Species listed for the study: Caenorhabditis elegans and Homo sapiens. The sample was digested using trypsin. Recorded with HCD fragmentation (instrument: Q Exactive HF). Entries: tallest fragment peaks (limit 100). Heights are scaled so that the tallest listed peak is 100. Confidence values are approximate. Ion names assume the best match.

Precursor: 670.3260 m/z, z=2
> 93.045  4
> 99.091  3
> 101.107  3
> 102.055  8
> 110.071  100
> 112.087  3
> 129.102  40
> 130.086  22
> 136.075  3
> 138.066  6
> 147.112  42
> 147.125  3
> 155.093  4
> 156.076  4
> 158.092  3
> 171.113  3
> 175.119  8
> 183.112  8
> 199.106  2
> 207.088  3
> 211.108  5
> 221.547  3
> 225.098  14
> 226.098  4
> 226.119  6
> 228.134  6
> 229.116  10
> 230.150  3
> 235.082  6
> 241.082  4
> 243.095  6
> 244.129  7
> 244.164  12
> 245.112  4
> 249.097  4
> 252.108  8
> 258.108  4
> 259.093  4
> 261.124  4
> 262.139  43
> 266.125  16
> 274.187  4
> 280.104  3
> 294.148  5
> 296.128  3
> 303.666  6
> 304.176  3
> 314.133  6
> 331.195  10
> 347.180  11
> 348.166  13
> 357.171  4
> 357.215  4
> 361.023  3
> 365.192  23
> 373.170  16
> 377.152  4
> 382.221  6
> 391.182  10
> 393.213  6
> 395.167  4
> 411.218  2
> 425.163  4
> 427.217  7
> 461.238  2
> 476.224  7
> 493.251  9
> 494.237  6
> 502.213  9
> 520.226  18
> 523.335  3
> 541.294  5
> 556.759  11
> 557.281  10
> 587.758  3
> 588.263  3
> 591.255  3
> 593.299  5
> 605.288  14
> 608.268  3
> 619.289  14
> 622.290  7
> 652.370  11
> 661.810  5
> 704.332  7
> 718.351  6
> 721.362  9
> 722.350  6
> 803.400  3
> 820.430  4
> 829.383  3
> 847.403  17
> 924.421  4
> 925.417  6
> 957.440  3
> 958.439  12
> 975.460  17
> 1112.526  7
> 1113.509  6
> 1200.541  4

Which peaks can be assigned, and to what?
| m/z | ion |
|---|---|
| 110.071 | imm H |
| 262.139 | y2 |
| 147.112 | y1 |
| 129.102 | y1-H2O |
| 365.192 | b3 |
| 130.086 | y1-NH3 |
| 520.226 | y4 |
| 847.403 | y7 |
| 975.460 | y8 |
| 373.170 | y3-H2O |
| 266.125 | int. HQ |
| 619.289 | y5 |
| 348.166 | b3-NH3 |
| 958.439 | y8-NH3 |
| 347.180 | b3-H2O |
| 556.759 | y9++ |
| 391.182 | y3 |
| 229.116 | int. EV |
| 721.362 | b6 |
| 493.251 | b4 |
| 502.213 | y4-H2O |
| 102.055 | imm E |
| 252.108 | int. NH |
| 704.332 | b6-NH3 |
| 1112.526 | y9 |
| 622.290 | b5 |
| 244.129 | y2-H2O |
| 476.224 | b4-NH3 |
| 228.134 | b2 |
| 494.237 | int. HQEV |
| 211.108 | b2-NH3 |
| 661.810 | prec-NH3++ |
| 395.167 | int. HQE |
| 259.093 | int. EE |
| 241.082 | int. EE-H2O |
| 820.430 | b7 |
| 258.108 | int. QE |
| 245.112 | y2-NH3 |
| 803.400 | b7-NH3 |
| 957.440 | y8-H2O |
| 588.263 | b10-H2O++ |
| 101.107 | imm K |
| 829.383 | y7-H2O |

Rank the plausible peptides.
* LNHQEVVEEDK: 0.99

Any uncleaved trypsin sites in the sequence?
Zero missed sites.

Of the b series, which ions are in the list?
b2, b3, b4, b5, b6 and b7.